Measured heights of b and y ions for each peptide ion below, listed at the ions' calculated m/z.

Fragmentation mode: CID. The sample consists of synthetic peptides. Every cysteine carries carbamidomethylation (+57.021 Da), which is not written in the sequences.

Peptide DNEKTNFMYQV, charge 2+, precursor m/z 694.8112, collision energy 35
230.077 / 2 "b2"; 246.145 / 10 "y2"; 359.120 / 5 "b3"; 409.208 / 21 "y3"; 425.190 / 1 "b7^2+"; 487.215 / 4 "b4"; 540.249 / 20 "y4"; 572.242 / 18 "b9^2+"
580.276 / 10 "y9^2+"; 588.262 / 5 "b5"; 636.272 / 100 "b10^2+"; 637.298 / 9 "y10^2+"; 687.317 / 4 "y5"; 702.305 / 4 "b6"; 801.360 / 6 "y6"; 849.374 / 33 "b7"
902.408 / 6 "y7"; 980.414 / 57 "b8"; 1030.503 / 6 "y8"; 1143.478 / 45 "b9"; 1159.545 / 3 "y9"; 1271.536 / 2 "b10"; 1273.588 / 1 "y10"

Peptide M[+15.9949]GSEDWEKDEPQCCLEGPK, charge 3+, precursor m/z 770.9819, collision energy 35
244.166 / 2 "y2"; 272.160 / 1 "y5^2+"; 292.096 / 2 "b3"; 301.187 / 10 "y3"; 352.176 / 1 "y6^2+"; 421.139 / 2 "b4"; 430.230 / 5 "y4"; 432.191 / 5 "y7^2+"
490.195 / 2 "b8^2+"; 496.220 / 3 "y8^2+"; 536.166 / 15 "b5"; 543.314 / 4 "y5"; 544.747 / 100 "y9^2+"; 547.708 / 10 "b9^2+"; 609.268 / 3 "y10^2+"; 612.230 / 8 "b10^2+"
660.756 / 5 "b11^2+"; 666.782 / 4 "y11^2+"; 703.344 / 10 "y6"; 722.245 / 8 "b6"; 724.785 / 11 "b12^2+"; 730.829 / 19 "y12^2+"; 795.350 / 22 "y13^2+"; 804.801 / 3 "b13^2+"
851.288 / 6 "b7"; 863.375 / 29 "y7"; 884.816 / 1 "b14^2+"; 888.390 / 37 "y14^2+"; 941.358 / 3 "b15^2+"; 945.904 / 35 "y15^2+"; 979.383 / 3 "b8"; 991.434 / 6 "y8"
1005.879 / 11 "b16^2+"; 1010.425 / 43 "y16^2+"; 1034.390 / 3 "b17^2+"; 1053.941 / 25 "y17^2+"; 1082.452 / 13 "y18^2+"; 1082.917 / 13 "b18^2+"; 1088.486 / 32 "y9"; 1094.410 / 4 "b9"
1217.529 / 3 "y10"; 1223.452 / 27 "b10"; 1320.505 / 1 "b11"; 1332.556 / 2 "y11"; 1448.563 / 1 "b12"; 1460.651 / 1 "y12"; 1589.693 / 1 "y13"; 1608.594 / 1 "b13"

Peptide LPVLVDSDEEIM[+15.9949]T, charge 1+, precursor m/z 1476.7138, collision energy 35
423.297 / 1 "b4"; 509.228 / 1 "y4"; 522.365 / 6 "b5"; 637.392 / 13 "b6"; 638.270 / 1 "y5"; 724.424 / 4 "b7"; 753.297 / 1 "y6"; 839.451 / 20 "b8"
840.329 / 3 "y7"; 955.356 / 6 "y8"; 968.494 / 20 "b9"; 1054.424 / 4 "y9"; 1097.536 / 96 "b10"; 1167.509 / 7 "y10"; 1210.620 / 100 "b11"; 1266.577 / 1 "y11"
1357.656 / 64 "b12"; 1363.630 / 3 "y12"

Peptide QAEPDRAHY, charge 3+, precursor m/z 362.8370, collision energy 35
182.081 / 6 "y1"; 200.103 / 1 "b2"; 273.643 / 4 "y4^2+"; 319.140 / 1 "y2"; 329.146 / 1 "b3"; 331.156 / 2 "y5^2+"; 349.167 / 1 "b6^2+"; 379.683 / 100 "y6^2+"
384.685 / 1 "b7^2+"; 390.177 / 1 "y3"; 444.204 / 22 "y7^2+"; 453.215 / 6 "b8^2+"; 479.723 / 3 "y8^2+"; 541.225 / 1 "b5"; 546.278 / 1 "y4"; 661.305 / 1 "y5"
758.358 / 1 "y6"; 768.363 / 1 "b7"

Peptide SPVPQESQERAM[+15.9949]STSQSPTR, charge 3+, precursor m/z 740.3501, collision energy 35
276.167 / 1 "y2"; 284.160 / 3 "b3"; 294.659 / 1 "y5^2+"; 338.175 / 1 "y6^2+"; 373.219 / 1 "y3"; 381.213 / 1 "b4"; 432.215 / 1 "y8^2+"; 460.251 / 1 "y4"
509.272 / 1 "b5"; 541.251 / 1 "y10^2+"; 569.778 / 1 "b10^2+"; 588.310 / 1 "y5"; 605.297 / 1 "b11^2+"; 619.301 / 2 "y11^2+"; 638.314 / 1 "b6"; 675.342 / 1 "y6"
683.823 / 1 "y12^2+"; 722.330 / 5 "b13^2+"; 725.346 / 1 "b7"; 747.852 / 1 "y13^2+"; 772.854 / 1 "b14^2+"; 776.390 / 1 "y7"; 791.368 / 6 "y14^2+"; 816.370 / 1 "b15^2+"
853.405 / 1 "b8"; 855.889 / 7 "y15^2+"; 863.422 / 1 "y8"; 919.919 / 4 "y16^2+"; 923.915 / 1 "b17^2+"; 968.445 / 100 "y17^2+"; 972.442 / 1 "b18^2+"; 982.448 / 1 "b9"
1010.457 / 1 "y9"; 1017.979 / 6 "y18^2+"; 1066.505 / 1 "y19^2+"; 1081.494 / 1 "y10"; 1138.549 / 1 "b10"; 1209.586 / 1 "b11"; 1237.595 / 1 "y11"; 1356.621 / 1 "b12"
1443.653 / 1 "b13"; 1544.701 / 1 "b14"

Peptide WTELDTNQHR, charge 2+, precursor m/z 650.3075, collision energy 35
288.134 / 19 "b2"; 312.178 / 17 "y2"; 328.167 / 5 "y5^2+"; 385.681 / 3 "y6^2+"; 417.177 / 19 "b3"; 440.236 / 13 "y3"; 442.223 / 12 "y7^2+"; 506.744 / 63 "y8^2+"
530.261 / 16 "b4"; 554.279 / 25 "y4"; 557.268 / 61 "y9^2+"; 645.288 / 1 "b5"; 655.327 / 24 "y5"; 746.336 / 4 "b6"; 770.354 / 100 "y6"; 860.378 / 3 "b7"
883.438 / 74 "y7"; 988.437 / 5 "b8"; 1012.481 / 71 "y8"; 1113.528 / 11 "y9"; 1125.496 / 21 "b9"

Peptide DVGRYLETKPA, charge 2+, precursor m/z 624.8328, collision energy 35
187.108 / 22 "y2"; 215.103 / 1 "b2"; 272.124 / 1 "b3"; 273.150 / 1 "y5^2+"; 296.148 / 1 "b5^2+"; 315.203 / 3 "y3"; 352.690 / 1 "b6^2+"; 411.224 / 1 "y7^2+"
416.250 / 11 "y4"; 417.211 / 2 "b7^2+"; 428.225 / 2 "b4"; 467.735 / 1 "b8^2+"; 489.274 / 1 "y8^2+"; 517.785 / 3 "y9^2+"; 531.783 / 4 "b9^2+"; 545.293 / 4 "y5"
567.319 / 36 "y10^2+"; 580.309 / 20 "b10^2+"; 591.289 / 2 "b5"; 658.377 / 1 "y6"; 704.373 / 11 "b6"; 821.440 / 1 "y7"; 833.415 / 44 "b7"; 934.463 / 32 "b8"
977.541 / 1 "y8"; 1034.563 / 1 "y9"; 1062.558 / 100 "b9"; 1133.631 / 1 "y10"; 1159.611 / 1 "b10"

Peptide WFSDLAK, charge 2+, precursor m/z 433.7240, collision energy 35
147.113 / 6 "y1"; 218.150 / 5 "y2"; 331.234 / 9 "y3"; 334.155 / 34 "b2"; 340.684 / 1 "y6^2+"; 421.187 / 1 "b3"; 446.261 / 3 "y4"; 533.293 / 100 "y5"
536.214 / 3 "b4"; 649.298 / 1 "b5"; 680.361 / 26 "y6"; 720.335 / 2 "b6"

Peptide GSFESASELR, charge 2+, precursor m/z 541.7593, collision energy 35
175.119 / 7 "y1"; 288.161 / 29 "y5^2+"; 288.203 / 29 "y2"; 292.129 / 5 "b3"; 331.677 / 1 "y6^2+"; 396.198 / 1 "y7^2+"; 417.246 / 23 "y3"; 421.172 / 33 "b4"
469.733 / 71 "y8^2+"; 504.278 / 74 "y4"; 508.204 / 19 "b5"; 513.249 / 3 "y9^2+"; 575.315 / 47 "y5"; 579.241 / 25 "b6"; 662.347 / 100 "y6"; 666.273 / 11 "b7"
791.389 / 42 "y7"; 795.316 / 13 "b8"; 908.400 / 13 "b9"; 938.458 / 6 "y8"

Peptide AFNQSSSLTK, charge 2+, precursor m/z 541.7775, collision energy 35
147.113 / 1 "y1"; 219.113 / 19 "b2"; 248.160 / 9 "y2"; 268.158 / 1 "y5^2+"; 333.156 / 7 "b3"; 361.245 / 5 "y3"; 375.703 / 1 "y7^2+"; 432.725 / 56 "y8^2+"
448.277 / 13 "y4"; 461.214 / 15 "b4"; 506.259 / 15 "y9^2+"; 535.309 / 24 "y5"; 548.246 / 3 "b5"; 622.341 / 68 "y6"; 635.278 / 4 "b6"; 722.310 / 2 "b7"
750.399 / 30 "y7"; 835.394 / 5 "b8"; 864.442 / 100 "y8"; 936.442 / 8 "b9"; 1011.511 / 1 "y9"

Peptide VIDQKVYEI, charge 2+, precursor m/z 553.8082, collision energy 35
213.160 / 25 "b2"; 261.145 / 6 "y2"; 326.189 / 1 "y5^2+"; 328.187 / 6 "b3"; 342.208 / 1 "b6^2+"; 390.219 / 1 "y6^2+"; 424.208 / 15 "y3"; 447.732 / 3 "y7^2+"
456.245 / 7 "b4"; 488.261 / 48 "b8^2+"; 504.274 / 5 "y8^2+"; 523.276 / 6 "y4"; 584.340 / 6 "b5"; 651.371 / 7 "y5"; 683.409 / 20 "b6"; 779.430 / 9 "y6"
846.472 / 32 "b7"; 894.457 / 100 "y7"; 975.515 / 42 "b8"; 1007.541 / 3 "y8"

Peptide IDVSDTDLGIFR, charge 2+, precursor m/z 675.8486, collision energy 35
229.118 / 13 "b2"; 322.187 / 40 "y2"; 328.187 / 14 "b3"; 411.229 / 1 "y7^2+"; 415.219 / 8 "b4"; 435.271 / 13 "y3"; 468.743 / 1 "y8^2+"; 492.293 / 51 "y4"
512.259 / 6 "y9^2+"; 530.246 / 14 "b5"; 561.793 / 55 "y10^2+"; 605.377 / 25 "y5"; 619.307 / 4 "y11^2+"; 631.293 / 10 "b6"; 720.404 / 27 "y6"; 746.320 / 16 "b7"
821.452 / 39 "y7"; 859.404 / 23 "b8"; 916.426 / 12 "b9"; 936.479 / 48 "y8"; 1023.511 / 100 "y9"; 1029.510 / 26 "b10"; 1122.579 / 38 "y10"; 1176.578 / 6 "b11"
1237.606 / 8 "y11"

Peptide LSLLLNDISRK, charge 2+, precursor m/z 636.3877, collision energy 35
201.123 / 4 "b2"; 303.214 / 4 "y2"; 314.207 / 32 "b3"; 390.246 / 15 "y3"; 423.246 / 9 "y7^2+"; 427.292 / 31 "b4"; 479.788 / 32 "y8^2+"; 503.330 / 57 "y4"
536.330 / 30 "y9^2+"; 540.376 / 14 "b5"; 563.335 / 6 "b10^2+"; 579.846 / 31 "y10^2+"; 618.357 / 100 "y5"; 654.419 / 4 "b6"; 732.400 / 66 "y6"; 769.445 / 16 "b7"
845.484 / 77 "y7"; 882.529 / 2 "b8"; 958.568 / 23 "y8"; 969.562 / 1 "b9"; 1071.652 / 5 "y9"; 1125.663 / 17 "b10"; 1158.684 / 2 "y10"